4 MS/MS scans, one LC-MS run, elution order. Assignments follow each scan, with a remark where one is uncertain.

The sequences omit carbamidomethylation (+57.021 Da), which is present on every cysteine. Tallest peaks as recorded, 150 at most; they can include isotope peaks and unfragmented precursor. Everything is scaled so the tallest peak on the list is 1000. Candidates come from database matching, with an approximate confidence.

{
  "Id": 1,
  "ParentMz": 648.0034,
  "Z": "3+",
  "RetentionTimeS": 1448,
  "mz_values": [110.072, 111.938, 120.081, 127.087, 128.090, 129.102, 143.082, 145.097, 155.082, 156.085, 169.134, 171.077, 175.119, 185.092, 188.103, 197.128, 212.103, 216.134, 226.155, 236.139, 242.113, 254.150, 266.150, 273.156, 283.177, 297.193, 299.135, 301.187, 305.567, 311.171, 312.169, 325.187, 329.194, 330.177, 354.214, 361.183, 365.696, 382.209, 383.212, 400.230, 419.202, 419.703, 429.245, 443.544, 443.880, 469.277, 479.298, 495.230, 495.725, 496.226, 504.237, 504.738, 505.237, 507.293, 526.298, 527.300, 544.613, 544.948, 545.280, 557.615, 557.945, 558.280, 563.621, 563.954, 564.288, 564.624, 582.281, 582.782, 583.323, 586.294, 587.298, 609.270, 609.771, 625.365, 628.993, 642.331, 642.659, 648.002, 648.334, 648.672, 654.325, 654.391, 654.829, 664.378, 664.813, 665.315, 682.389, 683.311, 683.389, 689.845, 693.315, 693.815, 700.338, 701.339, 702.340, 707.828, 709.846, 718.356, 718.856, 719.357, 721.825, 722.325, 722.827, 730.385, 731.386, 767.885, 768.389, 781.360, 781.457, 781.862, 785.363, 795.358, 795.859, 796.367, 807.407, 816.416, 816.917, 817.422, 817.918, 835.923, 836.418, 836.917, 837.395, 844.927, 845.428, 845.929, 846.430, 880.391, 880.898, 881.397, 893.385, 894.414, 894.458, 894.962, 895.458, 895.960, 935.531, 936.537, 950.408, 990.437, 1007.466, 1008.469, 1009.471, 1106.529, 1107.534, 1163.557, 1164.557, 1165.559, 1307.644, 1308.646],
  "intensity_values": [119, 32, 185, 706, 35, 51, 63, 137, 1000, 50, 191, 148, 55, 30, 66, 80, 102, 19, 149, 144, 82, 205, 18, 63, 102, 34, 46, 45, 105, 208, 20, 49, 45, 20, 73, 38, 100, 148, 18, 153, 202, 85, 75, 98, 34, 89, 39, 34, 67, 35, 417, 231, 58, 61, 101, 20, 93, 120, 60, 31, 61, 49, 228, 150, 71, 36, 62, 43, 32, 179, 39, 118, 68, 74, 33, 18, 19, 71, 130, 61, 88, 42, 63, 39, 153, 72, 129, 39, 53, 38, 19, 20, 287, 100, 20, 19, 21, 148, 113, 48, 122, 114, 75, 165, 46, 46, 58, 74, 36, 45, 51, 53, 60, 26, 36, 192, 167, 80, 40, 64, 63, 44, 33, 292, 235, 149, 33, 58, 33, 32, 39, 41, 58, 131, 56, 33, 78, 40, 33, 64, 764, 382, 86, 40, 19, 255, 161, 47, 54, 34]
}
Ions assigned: no ion series assigned
Interpretation: unknown
Measured neutral mass: 1940.988 Da

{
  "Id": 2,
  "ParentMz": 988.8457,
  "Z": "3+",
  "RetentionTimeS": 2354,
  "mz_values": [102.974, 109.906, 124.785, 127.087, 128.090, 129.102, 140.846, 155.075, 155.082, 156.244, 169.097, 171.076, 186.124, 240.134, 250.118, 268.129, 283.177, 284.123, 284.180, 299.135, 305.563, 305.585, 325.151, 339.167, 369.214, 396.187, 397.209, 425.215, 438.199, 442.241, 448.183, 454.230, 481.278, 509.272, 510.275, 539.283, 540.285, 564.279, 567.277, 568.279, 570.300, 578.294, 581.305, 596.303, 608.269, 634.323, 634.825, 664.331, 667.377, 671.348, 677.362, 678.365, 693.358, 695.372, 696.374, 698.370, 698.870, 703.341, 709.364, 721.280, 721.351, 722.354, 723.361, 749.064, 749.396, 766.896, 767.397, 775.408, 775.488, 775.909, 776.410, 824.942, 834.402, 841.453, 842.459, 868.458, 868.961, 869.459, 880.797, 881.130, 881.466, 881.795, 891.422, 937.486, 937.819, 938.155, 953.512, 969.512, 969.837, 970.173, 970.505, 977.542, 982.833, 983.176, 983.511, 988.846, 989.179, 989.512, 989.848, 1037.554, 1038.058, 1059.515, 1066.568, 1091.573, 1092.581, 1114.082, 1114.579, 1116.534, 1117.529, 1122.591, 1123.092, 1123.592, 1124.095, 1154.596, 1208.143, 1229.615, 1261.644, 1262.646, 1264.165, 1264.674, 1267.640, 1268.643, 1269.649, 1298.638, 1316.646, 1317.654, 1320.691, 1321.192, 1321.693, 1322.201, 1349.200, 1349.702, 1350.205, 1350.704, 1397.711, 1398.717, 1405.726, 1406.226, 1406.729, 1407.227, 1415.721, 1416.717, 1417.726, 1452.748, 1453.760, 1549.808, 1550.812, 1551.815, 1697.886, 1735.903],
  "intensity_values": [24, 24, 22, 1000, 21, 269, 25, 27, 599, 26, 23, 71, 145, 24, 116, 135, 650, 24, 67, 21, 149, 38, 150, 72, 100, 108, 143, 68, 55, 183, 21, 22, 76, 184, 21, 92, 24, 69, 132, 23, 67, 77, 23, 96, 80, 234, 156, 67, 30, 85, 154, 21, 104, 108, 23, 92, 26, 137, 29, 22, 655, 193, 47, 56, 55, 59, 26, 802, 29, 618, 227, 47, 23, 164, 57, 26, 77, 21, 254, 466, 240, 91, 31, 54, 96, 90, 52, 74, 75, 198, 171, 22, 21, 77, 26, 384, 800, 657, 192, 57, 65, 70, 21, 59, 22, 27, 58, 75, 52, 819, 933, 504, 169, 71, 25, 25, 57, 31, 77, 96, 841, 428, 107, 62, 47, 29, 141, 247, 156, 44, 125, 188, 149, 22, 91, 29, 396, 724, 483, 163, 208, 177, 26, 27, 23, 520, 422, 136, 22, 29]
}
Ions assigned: y4 (442.241), y6 +GA (570.300), y7 +T (671.348), y9 +GL (841.453), y10 +Q (969.512), y12 +GQ (1154.596), y13 +P(ox) (1267.640), y13(2+) (634.323), y14(2+) +K (698.370), y15 +G (1452.748), y16 +P (1549.808), y16(2+) (775.408), y17(2+) +V (824.942), y18 +S (1735.903), y18(2+) (868.458), y20(2+) +GI (953.512), y22(2+) +PA (1037.554), y24(2+) +P(ox)G (1122.591), y27(2+) +P(ox)GI (1264.165), y28(2+) +P(ox) (1320.691), y29(2+) +G (1349.200), y30(2+) +P(ox) (1405.726), y30(3+) (937.486), y31(3+) +P (969.837), b2 +GP (155.082), b3 +P(ox) (268.129), b4 +G (325.151), b5 +P(ox) (438.199), b7 +P(ox)G (608.269), b8 +I (721.351), b9 +P(ox) (834.402), b10 +G (891.422), b12 +PA (1059.515), b13 +G (1116.534), b14 +I (1229.615), b15 +S (1316.646), b16 +V (1415.721), b19 +PGK (1697.886), y4-NH3 (425.215), y16-NH3(2+) (766.896), y24-NH3(2+) (1114.082), b3-H2O (250.118), b8-H2O (703.341), b15-H2O (1298.638), b16-H2O (1397.711), a2 (127.087), a3 (240.134), a8 (693.358), precursor-H2O(3+) (982.833), precursor-NH3(3+) (983.176), precursor(3+) (988.846), int PA (169.097), int P(ox)G (171.076), int GK (186.124), int PGK (283.177), int P(ox)GP(ox) (284.123), int P(ox)GQ (299.135), int P(ox)GPA (339.167), int P(ox)GPAG (396.187), int P(ox)P(ox)GI (397.209), int P(ox)GIP(ox)G (454.230), int P(ox)GPAGI (509.272), int P(ox)GP(ox)P(ox)GI (567.277), int PGKP(ox)GQ (581.305), a2 13C (128.090), int PGK 13C (284.180), int P(ox)GPAGI 13C (510.275), int P(ox)GP(ox)P(ox)GI 13C (568.279), y13(2+) 13C (634.825), y14(2+) 13C (698.870), b8 13C (722.354), b8 13C2 (723.361), y16-NH3(2+) 13C (767.397), y16(2+) 13C (775.909), y16(2+) 13C2 (776.410), y9 13C (842.459), y30(3+) 13C (937.819), y30(3+) 13C2 (938.155), y31(3+) 13C (970.173), y31(3+) 13C2 (970.505), precursor-NH3(3+) 13C (983.511), precursor(3+) 13C (989.179), precursor(3+) 13C2 (989.512), precursor(3+) 13C3 (989.848), y22(2+) 13C (1038.058), y24-NH3(2+) 13C (1114.579), b13 13C (1117.529), y24(2+) 13C (1123.092), y24(2+) 13C2 (1123.592), y24(2+) 13C3 (1124.095), y27(2+) 13C (1264.674), y13 13C (1268.643), y13 13C2 (1269.649), b15 13C (1317.654), y28(2+) 13C (1321.192), y28(2+) 13C2 (1321.693), y28(2+) 13C3 (1322.201), y29(2+) 13C (1349.702), y29(2+) 13C2 (1350.205), y29(2+) 13C3 (1350.704), b16-H2O 13C (1398.717), y30(2+) 13C (1406.226), y30(2+) 13C2 (1406.729), y30(2+) 13C3 (1407.227), b16 13C (1416.717), b16 13C2 (1417.726), y15 13C (1453.760), y16 13C (1550.812), y16 13C2 (1551.815)
Interpretation: GPP(ox)GP(ox)P(ox)GIP(ox)GPAGISVPGKP(ox)GQQGLTGAP(ox)GPR
Estimated confidence: 0.75
Measured neutral mass: 2963.515 Da

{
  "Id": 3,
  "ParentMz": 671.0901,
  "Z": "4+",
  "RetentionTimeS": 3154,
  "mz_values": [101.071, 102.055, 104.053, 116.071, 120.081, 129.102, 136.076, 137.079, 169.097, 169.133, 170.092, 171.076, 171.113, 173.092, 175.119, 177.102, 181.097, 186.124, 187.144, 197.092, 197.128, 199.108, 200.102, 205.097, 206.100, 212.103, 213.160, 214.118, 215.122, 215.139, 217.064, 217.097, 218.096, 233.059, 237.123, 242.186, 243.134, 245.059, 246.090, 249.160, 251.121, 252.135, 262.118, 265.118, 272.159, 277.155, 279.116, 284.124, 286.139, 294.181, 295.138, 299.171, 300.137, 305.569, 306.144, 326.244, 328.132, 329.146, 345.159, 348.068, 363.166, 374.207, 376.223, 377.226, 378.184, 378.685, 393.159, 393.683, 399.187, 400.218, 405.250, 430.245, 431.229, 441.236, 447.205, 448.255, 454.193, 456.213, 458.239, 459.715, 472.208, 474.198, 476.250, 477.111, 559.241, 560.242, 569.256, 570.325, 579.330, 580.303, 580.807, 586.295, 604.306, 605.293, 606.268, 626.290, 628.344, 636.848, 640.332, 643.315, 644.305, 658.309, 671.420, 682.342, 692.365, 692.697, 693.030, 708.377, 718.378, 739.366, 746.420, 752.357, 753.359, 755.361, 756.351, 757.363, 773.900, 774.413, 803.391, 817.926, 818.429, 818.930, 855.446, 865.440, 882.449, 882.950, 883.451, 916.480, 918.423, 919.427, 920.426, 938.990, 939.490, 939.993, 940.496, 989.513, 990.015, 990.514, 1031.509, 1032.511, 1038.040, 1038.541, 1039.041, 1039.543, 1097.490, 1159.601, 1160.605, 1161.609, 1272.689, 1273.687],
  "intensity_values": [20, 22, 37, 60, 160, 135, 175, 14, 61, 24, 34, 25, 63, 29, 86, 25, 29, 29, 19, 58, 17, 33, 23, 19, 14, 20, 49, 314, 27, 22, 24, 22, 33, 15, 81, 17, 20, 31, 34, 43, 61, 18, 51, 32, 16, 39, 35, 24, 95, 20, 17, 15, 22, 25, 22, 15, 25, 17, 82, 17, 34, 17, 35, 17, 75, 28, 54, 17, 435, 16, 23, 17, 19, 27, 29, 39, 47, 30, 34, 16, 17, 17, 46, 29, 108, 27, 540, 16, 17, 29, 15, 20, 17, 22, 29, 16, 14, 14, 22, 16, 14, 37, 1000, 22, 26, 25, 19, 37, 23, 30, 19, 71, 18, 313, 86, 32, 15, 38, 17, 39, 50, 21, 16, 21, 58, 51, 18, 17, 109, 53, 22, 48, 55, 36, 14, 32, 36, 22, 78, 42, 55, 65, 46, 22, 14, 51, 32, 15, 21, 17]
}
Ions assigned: y1 +R (175.119), y3 +CH (472.208), y4 +S (559.241), y5 +V (658.309), y6 +P (755.361), y6(2+) (378.184), y7 +Y (918.423), y7(2+) (459.715), y8 +L (1031.509), y9 +K (1159.601), y9(2+) (580.303), y10 +I (1272.689), y10(2+) (636.848), y11(2+) +Y (718.378), y13(2+) +AQ (817.926), y14(2+) +E (882.449), y15(2+) +L (938.990), y16(2+) +T (989.513), y17(2+) +P (1038.040), y17(3+) (692.365), b2 +VN (214.118), b3 +M (345.159), b5 +FN (606.268), y3-H2O (454.193), y12-NH3(2+) (773.900), b2-NH3 (197.092), b3-NH3 (328.132), a2 (186.124), int EAQ (329.146), int AQY (363.166), int LYP (374.207), int NMF (393.159), int YIK (405.250), int PTLE (441.236), int AQYI (476.250), int PTLEAQ (640.332), imm(Q) (101.071), imm(E) (102.055), imm(M) (104.053), imm(F) (120.081), imm(Y) (136.076), imm(Y) 13C (137.079), b2 13C (215.122), y6(2+) 13C (378.685), y4 13C (560.242), y9(2+) 13C (580.807), y17(3+) 13C (692.697), y17(3+) 13C2 (693.030), y12-NH3(2+) 13C (774.413), y13(2+) 13C (818.429), y13(2+) 13C2 (818.930), y14(2+) 13C (882.950), y14(2+) 13C2 (883.451), y7 13C (919.427), y7 13C2 (920.426), y15(2+) 13C (939.490), y15(2+) 13C2 (939.993), y15(2+) 13C3 (940.496), y16(2+) 13C (990.015), y16(2+) 13C2 (990.514), y8 13C (1032.511), y17(2+) 13C (1038.541), y17(2+) 13C2 (1039.041), y17(2+) 13C3 (1039.543), y9 13C (1160.605), y9 13C2 (1161.609), y10 13C (1273.687)
Interpretation: VNMFNPTLEAQYIKLYPVSCHR via the M+1 peak
Estimated confidence: 0.90
Modified residues: only the fixed ones; Monoisotopic mass: 2679.3301 Da; Protein's organism: Mus musculus; Measured neutral mass: 2680.331 Da (M+1 peak)

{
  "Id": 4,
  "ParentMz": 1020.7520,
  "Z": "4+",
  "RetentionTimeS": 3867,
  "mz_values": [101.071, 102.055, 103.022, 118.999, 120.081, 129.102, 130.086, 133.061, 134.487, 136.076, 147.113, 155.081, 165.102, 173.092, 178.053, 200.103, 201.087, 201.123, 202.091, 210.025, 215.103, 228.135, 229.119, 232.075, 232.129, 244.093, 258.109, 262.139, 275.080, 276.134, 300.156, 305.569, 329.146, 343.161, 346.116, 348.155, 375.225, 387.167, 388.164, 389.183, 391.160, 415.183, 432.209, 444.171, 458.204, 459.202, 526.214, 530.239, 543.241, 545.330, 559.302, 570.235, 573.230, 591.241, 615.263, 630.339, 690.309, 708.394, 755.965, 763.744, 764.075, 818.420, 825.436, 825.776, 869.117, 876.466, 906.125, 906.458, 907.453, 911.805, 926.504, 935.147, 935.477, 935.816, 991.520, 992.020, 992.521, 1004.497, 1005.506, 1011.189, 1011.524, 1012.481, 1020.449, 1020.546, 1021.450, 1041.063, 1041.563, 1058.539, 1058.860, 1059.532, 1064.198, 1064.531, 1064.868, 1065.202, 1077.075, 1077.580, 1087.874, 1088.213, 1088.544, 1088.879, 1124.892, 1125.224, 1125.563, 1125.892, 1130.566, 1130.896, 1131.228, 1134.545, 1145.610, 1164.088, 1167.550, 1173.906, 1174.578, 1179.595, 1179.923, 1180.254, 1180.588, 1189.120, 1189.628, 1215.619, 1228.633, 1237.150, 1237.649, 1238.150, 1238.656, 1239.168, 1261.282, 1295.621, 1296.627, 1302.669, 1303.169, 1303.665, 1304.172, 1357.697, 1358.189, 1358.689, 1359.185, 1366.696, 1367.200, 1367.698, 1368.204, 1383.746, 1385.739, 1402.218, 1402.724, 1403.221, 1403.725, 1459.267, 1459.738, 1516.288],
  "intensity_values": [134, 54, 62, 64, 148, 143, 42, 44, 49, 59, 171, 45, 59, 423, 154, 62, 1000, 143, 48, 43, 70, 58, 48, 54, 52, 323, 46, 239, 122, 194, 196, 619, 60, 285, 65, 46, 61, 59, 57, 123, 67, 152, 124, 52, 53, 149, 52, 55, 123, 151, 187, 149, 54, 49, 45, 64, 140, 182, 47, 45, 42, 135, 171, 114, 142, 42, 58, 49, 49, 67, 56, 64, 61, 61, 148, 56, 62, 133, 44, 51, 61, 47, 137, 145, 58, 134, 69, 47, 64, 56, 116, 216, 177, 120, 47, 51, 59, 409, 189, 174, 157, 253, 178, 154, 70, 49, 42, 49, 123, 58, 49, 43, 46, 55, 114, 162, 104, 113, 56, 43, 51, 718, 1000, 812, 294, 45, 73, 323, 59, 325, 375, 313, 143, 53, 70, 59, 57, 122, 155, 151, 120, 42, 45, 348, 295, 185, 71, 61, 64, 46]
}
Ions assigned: y1 +K (147.113), y2 +D (262.139), y3 +L (375.225), y5 +GL (545.330), y6 +Y (708.394), y12 (1383.746), y15(2+) +RPD (876.466), y17(2+) +MV (991.520), y18(2+) +V (1041.063), y20(3+) +HA (763.744), y22(2+) +PS (1237.150), y23(2+) +M (1302.669), y24(2+) +Q (1366.696), y25(2+) +A (1402.218), y25(3+) (935.147), y28(3+) +CNL (1064.198), y29(3+) +A (1087.874), y30(3+) +Q (1130.566), y31(3+) +F (1179.595), b2 +AE (201.087), b3 +V (300.156), b4 +D (415.183), b5 +Q (543.241), b6 +F (690.309), y1-H2O (129.102), y1-NH3 (130.086), y22-NH3(2+) (1228.633), y24-H2O(2+) (1357.697), b5-NH3 (526.214), a2 (173.092), int QA (200.103), int TV (201.123), int VD (215.103), int NL (228.135), int EV (229.119), int AC (232.075), int DQ (244.093), int CN (275.080), int QF (276.134), int VDQ (343.161), int ACN (346.116), int CNL (388.164), int DQF (391.160), int ACNL (459.202), imm(Q) (101.071), imm(E) (102.055), imm(F) (120.081), imm(Y) (136.076), b2 13C (202.091), y20(3+) 13C (764.075), y25(3+) 13C (935.477), y25(3+) 13C2 (935.816), y17(2+) 13C (992.020), y17(2+) 13C2 (992.521), y18(2+) 13C (1041.563), y28(3+) 13C (1064.531), y28(3+) 13C2 (1064.868), y28(3+) 13C3 (1065.202), y29(3+) 13C (1088.213), y29(3+) 13C2 (1088.544), y29(3+) 13C3 (1088.879), y30(3+) 13C (1130.896), y30(3+) 13C2 (1131.228), y31(3+) 13C (1179.923), y31(3+) 13C2 (1180.254), y31(3+) 13C3 (1180.588), y22(2+) 13C (1237.649), y22(2+) 13C2 (1238.150), y22(2+) 13C3 (1238.656), y23(2+) 13C (1303.169), y23(2+) 13C2 (1303.665), y23(2+) 13C3 (1304.172), y24-H2O(2+) 13C (1358.189), y24-H2O(2+) 13C2 (1358.689), y24-H2O(2+) 13C3 (1359.185), y24(2+) 13C (1367.200), y24(2+) 13C2 (1367.698), y24(2+) 13C3 (1368.204), y25(2+) 13C (1402.724), y25(2+) 13C2 (1403.221), y25(2+) 13C3 (1403.725)
Interpretation: AEVDQFQACNLAQMPSHAVMVRPDTNIFTVYGLLDK via the M+1 peak
Estimated confidence: 0.85
Modified residues: only the fixed ones; Monoisotopic mass: 4077.9751 Da; Protein's organism: Mus musculus; Measured neutral mass: 4078.979 Da (M+1 peak)

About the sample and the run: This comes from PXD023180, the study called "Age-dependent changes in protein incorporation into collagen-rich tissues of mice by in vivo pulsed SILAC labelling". The material is from Mus musculus. Experimental condition: treatment: pulsed SILAC heavy lysine diet. The protein sample was treated with trypsin for digestion. For these spectra the fragmentation method was HCD.